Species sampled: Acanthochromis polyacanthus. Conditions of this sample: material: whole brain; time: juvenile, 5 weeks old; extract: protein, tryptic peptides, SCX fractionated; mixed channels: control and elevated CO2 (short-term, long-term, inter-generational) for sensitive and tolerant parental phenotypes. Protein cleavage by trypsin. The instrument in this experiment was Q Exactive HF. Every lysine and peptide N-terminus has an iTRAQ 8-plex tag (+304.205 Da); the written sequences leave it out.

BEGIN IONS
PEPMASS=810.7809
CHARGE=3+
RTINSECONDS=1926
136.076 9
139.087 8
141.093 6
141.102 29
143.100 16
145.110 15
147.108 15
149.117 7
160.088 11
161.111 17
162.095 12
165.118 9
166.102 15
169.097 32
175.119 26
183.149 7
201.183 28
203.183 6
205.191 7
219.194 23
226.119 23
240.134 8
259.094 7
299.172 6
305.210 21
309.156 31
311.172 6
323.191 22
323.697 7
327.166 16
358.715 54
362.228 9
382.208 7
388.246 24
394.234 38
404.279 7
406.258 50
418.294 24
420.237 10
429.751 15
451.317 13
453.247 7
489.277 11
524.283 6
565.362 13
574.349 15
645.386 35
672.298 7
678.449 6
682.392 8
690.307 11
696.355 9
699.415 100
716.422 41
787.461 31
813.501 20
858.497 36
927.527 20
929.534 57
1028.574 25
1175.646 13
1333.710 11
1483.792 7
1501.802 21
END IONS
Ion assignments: 175.119 [y1 +R], 489.277 [y4 +SNI], 699.415 [y6 +PI], 927.527 [y8 +DI], 1028.574 [y9 +T], 1175.646 [y10 +F], 1333.710 [y12 +GT], 1501.802 [y14 +PA], 406.258 [b1 +T], 574.349 [b3 +PA], 645.386 [b4 +A], 716.422 [b5 +A], 787.461 [b6 +A], 858.497 [b7 +A], 929.534 [b8 +A], 682.392 [y6-NH3], 1483.792 [y14-H2O], 141.102 [int. PA-CO], 169.097 [int. PA], 226.119 [int. PAG], 240.134 [int. PAA], 311.172 [int. PAAA], 327.166 [int. PAGT], 382.208 [int. PAAAA], 453.247 [int. PAAAAA], 305.210 [intact tag]
ID: TPAAAAAAPAGTFTDIPISNIR
Reliability: 99%
Mods: only the fixed ones
Chemical formula: C101[13C]7H176N29[15N]O33
Calculated mass: 2429.3221 Da
Error: -0.5 ppm
Explained intensity: 54%
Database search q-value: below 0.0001
Source protein: Acetyltransferase component of pyruvate dehydrogenase complex (A0A3Q1ESQ8)
Position in protein: 406-427
Species: Acanthochromis polyacanthus
Order not shown by the fragments: P2-A3, P9-A10, G11-T12, D15-I16, P17-I18, S19-I21